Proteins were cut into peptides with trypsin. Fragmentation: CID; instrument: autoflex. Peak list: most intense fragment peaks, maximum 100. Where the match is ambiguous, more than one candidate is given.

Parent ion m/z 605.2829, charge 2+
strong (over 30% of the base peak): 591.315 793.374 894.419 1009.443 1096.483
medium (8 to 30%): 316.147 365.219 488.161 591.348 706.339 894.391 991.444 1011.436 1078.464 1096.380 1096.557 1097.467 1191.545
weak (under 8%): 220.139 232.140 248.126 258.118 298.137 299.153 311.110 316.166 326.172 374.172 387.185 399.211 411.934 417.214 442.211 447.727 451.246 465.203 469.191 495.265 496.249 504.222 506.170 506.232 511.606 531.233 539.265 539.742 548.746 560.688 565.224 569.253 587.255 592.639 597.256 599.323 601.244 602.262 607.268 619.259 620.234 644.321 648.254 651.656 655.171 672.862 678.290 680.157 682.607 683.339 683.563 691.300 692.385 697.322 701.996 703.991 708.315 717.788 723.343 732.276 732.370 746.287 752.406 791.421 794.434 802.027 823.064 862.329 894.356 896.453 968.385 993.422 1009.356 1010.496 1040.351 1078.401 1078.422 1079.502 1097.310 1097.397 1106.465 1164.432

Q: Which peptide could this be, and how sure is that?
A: ISDTSDPEFAK 99%

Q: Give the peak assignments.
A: y(3)+ (365.219) | y(5)+ (591.315) | y(6)+ (706.339) | y(7)+ (793.374) | y(8)+ (894.419) | y(9)+ (1009.443) | y(10)+ (1096.483) | y(10)++ (548.746) | b(3)+ (316.147) | b(5)+ (504.222) | b(6)+ (619.259) | y(9)-H2O+ (991.444) | y(10)-H2O+ (1078.464) | y(10)-H2O++ (539.742) | b(3)-H2O+ (298.137) | b(6)-H2O+ (601.244) | PEF internal (374.172)

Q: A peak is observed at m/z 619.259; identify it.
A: You are looking at b(6)+ at m/z 619.259, which corresponds to the first 6 residues (ISDTSD), charge 1+.